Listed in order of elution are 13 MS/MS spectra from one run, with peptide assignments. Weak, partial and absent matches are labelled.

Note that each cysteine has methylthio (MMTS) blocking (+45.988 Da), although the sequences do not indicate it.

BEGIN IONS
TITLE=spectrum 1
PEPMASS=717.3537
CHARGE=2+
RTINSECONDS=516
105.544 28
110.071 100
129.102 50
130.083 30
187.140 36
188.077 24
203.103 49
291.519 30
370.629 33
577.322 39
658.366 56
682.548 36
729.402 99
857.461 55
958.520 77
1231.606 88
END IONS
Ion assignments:
- 729.402: y6
- 1231.606: y11
- 658.366: y5
- 857.461: y7
- 203.103: b2
Putative peptide: TTSADTQAQLQNR (confidence 90%)

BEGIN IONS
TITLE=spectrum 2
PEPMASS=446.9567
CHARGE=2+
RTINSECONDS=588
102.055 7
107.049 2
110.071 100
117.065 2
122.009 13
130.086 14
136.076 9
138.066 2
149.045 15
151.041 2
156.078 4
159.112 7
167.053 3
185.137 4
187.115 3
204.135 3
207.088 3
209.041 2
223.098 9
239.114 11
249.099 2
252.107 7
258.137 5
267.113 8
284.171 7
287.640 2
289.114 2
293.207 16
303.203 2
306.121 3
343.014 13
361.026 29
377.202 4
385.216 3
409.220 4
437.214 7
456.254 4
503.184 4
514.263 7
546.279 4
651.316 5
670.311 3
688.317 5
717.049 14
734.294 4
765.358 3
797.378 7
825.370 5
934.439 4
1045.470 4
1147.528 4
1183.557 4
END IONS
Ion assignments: nothing assigned
Putative peptide: no reliable match

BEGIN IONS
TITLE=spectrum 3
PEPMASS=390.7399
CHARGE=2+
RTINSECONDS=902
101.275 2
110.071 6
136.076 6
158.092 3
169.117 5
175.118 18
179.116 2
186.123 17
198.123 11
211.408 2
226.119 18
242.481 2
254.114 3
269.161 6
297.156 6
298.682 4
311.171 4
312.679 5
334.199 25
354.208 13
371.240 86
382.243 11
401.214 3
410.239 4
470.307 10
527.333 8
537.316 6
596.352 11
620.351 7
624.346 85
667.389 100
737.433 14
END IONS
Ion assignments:
- 371.240: y3
- 175.118: y1
- 382.243: a5
- 470.307: y4
- 410.239: b5
- 311.171: b4
- 158.092: y1-NH3
Putative peptide: GGPVVVPR (confidence 35%); another sequence or form (confidence 65%)

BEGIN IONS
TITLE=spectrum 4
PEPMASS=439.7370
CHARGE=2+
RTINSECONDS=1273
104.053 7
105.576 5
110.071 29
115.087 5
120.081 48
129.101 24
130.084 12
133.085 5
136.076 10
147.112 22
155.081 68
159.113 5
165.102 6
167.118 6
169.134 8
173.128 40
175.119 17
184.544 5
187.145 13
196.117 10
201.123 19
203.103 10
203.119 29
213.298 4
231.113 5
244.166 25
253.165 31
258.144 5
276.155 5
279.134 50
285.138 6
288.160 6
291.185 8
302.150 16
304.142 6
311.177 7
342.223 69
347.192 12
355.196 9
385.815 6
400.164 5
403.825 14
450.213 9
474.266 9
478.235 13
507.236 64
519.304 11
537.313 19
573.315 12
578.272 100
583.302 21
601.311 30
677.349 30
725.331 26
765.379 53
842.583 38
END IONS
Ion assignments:
- 765.379: y7
- 173.128: a2
- 129.101: y1-H2O
- 147.112: y1
- 201.123: b2
- 478.235: y4
- 347.192: y3
- 130.084: y1-NH3
- 104.053: Imm-M
- 258.144: y2-H2O
- 276.155: y2
Putative peptide: ISVTMAEK (confidence 95%)

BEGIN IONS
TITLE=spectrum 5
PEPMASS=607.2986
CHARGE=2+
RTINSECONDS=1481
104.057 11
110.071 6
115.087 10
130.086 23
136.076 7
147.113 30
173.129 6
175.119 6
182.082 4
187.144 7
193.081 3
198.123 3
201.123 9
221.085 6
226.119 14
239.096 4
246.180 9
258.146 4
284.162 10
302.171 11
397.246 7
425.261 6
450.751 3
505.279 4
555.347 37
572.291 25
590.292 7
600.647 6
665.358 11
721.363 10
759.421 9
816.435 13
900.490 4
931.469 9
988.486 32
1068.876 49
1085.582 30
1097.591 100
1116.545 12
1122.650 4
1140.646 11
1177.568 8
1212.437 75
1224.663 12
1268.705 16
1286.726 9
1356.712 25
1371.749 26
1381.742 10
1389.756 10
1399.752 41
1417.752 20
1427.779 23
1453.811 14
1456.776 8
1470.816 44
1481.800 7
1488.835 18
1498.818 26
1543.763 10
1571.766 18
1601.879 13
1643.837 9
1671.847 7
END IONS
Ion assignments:
- 988.486: y8
- 226.119: b2
- 816.435: y6
- 1116.545: y9
- 931.469: y7
- 136.076: Imm-Y
- 425.261: y3
- 175.119: y1
- 110.071: Imm-H
- 198.123: a2
Putative peptide: PQGDYIDLHR (confidence 80%); another sequence or form (confidence 20%)

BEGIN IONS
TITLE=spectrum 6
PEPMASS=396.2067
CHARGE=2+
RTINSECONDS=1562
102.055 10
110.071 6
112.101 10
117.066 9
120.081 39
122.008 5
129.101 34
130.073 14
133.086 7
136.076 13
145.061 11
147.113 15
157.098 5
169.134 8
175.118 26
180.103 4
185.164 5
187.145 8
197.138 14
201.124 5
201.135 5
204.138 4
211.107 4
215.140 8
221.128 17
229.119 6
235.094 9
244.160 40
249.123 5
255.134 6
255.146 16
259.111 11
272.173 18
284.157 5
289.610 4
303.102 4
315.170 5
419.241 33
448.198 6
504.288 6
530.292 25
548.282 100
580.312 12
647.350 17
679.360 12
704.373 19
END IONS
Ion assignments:
- 548.282: y4
- 120.081: Imm-F
- 129.101: int(GV-CO)
- 419.241: y3
- 175.118: y1
- 704.373: y6
- 272.173: y2
- 647.350: y5
- 255.146: y2-NH3
- 145.061: b2
- 102.055: Imm-E
- 117.066: a2
- 229.119: int(VE)
- 315.170: y5-H2O²⁺
- 201.124: int(VE-CO)
- 157.098: int(GV)
- 211.107: int(VE-H2O)
Putative peptide: SGVEFPR (confidence 98%)

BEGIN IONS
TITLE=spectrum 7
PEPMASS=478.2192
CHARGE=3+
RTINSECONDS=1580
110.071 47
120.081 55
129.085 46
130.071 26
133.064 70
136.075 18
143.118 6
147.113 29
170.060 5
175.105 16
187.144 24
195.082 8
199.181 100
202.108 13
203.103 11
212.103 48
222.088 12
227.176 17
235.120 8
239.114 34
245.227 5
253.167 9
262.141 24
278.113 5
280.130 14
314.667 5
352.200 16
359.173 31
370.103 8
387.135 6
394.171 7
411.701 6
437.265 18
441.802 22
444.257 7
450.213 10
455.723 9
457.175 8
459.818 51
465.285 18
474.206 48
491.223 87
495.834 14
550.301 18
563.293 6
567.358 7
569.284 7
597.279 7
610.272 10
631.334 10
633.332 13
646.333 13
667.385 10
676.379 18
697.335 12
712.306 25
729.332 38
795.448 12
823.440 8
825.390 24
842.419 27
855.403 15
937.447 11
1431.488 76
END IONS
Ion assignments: nothing assigned
Putative peptide: no confident match

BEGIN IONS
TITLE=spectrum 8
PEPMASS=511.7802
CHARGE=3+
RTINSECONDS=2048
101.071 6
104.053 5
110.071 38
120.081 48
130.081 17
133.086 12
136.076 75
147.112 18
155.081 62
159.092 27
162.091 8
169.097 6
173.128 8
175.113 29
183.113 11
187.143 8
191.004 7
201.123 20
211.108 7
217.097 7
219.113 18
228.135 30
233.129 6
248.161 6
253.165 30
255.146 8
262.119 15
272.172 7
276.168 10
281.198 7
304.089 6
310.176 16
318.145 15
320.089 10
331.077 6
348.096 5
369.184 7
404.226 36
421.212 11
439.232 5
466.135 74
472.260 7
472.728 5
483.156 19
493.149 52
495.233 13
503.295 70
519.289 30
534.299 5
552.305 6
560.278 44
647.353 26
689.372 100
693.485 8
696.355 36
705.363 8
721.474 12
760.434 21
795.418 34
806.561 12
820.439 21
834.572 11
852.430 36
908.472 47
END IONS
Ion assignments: nothing assigned
Putative peptide: unknown

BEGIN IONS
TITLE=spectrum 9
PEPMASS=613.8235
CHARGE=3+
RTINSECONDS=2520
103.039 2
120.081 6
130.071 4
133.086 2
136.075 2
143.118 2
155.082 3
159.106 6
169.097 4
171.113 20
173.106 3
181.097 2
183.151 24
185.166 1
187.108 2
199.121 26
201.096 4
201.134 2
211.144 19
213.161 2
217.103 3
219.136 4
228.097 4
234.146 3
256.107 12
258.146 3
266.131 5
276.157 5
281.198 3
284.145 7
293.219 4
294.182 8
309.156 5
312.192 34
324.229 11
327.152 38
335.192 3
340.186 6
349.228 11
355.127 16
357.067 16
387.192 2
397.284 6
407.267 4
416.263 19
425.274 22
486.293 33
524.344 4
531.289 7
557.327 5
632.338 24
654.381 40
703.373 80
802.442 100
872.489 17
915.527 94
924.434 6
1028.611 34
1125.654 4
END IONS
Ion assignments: nothing assigned
Putative peptide: unknown
Some peaks fit a peptide that may have been co-isolated: TPILVATDVAAR, charge 2, m/z 613.86; its peaks: b3 312.192, y4 416.263, b4 425.274, b5 524.344, y5 531.289, y6 632.338, y7 703.373, y8 802.442, y9 915.527, y10 1028.611

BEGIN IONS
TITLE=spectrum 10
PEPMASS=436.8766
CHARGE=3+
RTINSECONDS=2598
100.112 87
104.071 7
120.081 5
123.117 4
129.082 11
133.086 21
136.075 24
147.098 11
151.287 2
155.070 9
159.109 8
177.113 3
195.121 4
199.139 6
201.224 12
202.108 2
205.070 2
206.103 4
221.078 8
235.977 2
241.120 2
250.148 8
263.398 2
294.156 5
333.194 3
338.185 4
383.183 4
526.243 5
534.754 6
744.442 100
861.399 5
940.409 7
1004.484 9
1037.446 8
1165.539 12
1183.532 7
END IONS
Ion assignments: nothing assigned
Putative peptide: unassigned

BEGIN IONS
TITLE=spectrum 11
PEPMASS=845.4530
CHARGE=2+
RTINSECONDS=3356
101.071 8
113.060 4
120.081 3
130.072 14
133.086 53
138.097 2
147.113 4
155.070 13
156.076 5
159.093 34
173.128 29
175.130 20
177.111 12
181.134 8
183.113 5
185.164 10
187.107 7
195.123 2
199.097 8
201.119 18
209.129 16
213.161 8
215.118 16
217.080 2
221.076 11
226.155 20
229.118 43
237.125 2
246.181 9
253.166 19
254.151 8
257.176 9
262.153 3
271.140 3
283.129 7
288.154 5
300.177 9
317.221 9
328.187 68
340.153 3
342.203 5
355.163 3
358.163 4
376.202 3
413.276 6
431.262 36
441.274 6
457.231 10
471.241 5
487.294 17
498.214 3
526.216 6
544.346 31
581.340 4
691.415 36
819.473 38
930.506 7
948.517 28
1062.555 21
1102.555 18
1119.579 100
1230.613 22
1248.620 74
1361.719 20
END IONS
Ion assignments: nothing assigned
Putative peptide: none found

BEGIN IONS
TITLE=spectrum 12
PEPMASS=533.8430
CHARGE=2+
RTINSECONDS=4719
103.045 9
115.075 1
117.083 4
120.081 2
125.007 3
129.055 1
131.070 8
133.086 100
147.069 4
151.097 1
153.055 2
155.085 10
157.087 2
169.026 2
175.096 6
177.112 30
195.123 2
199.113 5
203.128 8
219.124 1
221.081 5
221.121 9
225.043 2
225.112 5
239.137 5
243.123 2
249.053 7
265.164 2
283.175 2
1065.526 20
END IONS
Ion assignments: nothing assigned
Putative peptide: no confident match

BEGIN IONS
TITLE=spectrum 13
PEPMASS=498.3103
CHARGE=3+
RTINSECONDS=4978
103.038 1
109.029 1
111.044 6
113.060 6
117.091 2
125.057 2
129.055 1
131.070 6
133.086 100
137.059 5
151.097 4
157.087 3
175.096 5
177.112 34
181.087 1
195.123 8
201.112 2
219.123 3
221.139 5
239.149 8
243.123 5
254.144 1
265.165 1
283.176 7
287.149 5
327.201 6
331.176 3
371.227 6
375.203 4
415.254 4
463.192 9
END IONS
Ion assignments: nothing assigned
Putative peptide: unassigned

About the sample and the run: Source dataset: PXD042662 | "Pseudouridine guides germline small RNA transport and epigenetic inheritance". Material from Arabidopsis thaliana was analysed. The study asks whether pseudouridine marks inherited germline small RNAs in Arabidopsis and mouse. This proteomics part immunoprecipitates GFP-tagged NHP2, a cofactor of the pseudouridine synthase DKC1, from Arabidopsis plants and compares it with control immunoprecipitations from wild-type Col-0 plants to find interacting proteins such as Argonautes. Sample details: extract: anti-GFP immunoprecipitation. Enzyme used for proteolysis: trypsin. The peptides were measured on Orbitrap Exploris 480.